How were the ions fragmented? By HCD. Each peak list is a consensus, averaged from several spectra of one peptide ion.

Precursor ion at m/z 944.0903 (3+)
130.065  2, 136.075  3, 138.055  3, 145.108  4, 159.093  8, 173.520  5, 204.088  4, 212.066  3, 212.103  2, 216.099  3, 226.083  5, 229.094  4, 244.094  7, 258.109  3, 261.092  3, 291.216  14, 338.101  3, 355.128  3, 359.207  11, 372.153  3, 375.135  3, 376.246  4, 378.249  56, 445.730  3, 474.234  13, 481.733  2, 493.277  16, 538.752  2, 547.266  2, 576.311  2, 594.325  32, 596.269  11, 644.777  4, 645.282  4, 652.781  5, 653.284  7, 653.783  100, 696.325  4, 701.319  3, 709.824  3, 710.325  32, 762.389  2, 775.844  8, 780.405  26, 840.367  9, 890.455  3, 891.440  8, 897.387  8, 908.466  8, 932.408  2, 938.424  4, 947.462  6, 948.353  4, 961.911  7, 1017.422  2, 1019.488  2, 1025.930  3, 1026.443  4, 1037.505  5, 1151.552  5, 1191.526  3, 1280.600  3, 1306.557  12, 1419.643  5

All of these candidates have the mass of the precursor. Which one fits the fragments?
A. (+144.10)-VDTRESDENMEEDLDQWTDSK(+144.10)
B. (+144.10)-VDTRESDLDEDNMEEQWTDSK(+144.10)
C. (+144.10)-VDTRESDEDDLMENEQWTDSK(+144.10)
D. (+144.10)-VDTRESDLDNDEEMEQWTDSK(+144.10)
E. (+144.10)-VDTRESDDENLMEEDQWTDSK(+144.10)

Candidate C. How many b and y ions does each candidate match? 12 for A, 15 for B, 23 for C, 13 for D and 15 for E.

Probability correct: 99%
Matched peaks: 145.11 intact tag; 159.09 immonium W; 216.10 internal EN-CO; 226.08 internal EN-H2O; 244.09 internal EN; 258.11 internal EQ; 261.09 internal ME; 291.22 y1; 359.21 b2; 372.15 internal NEQ; 375.14 internal MEN; 378.25 y2; 445.73 y6-H2O++; 474.23 b7++; 493.28 y3; 538.75 b8++; 576.31 y4-H2O; 594.33 y4; 596.27 b9++; 644.78 b10-H2O++; 645.28 b10-H2O++ iso1; 653.78 b10++; 701.32 b11-H2O++; 710.33 b11++; 762.39 y5-H2O; 775.84 b12++; 780.41 y5; 840.37 b13++; 890.46 y6-H2O; 891.44 y6-NH3; 897.39 b14++; 908.47 y6; 938.42 precursor-NH3+++; 947.46 b7; 961.91 b15++; 1017.42 b16-NH3++; 1019.49 y7-H2O; 1037.51 y7; 1151.55 y8; 1191.53 b9; 1280.60 y9; 1306.56 b10; 1419.64 b11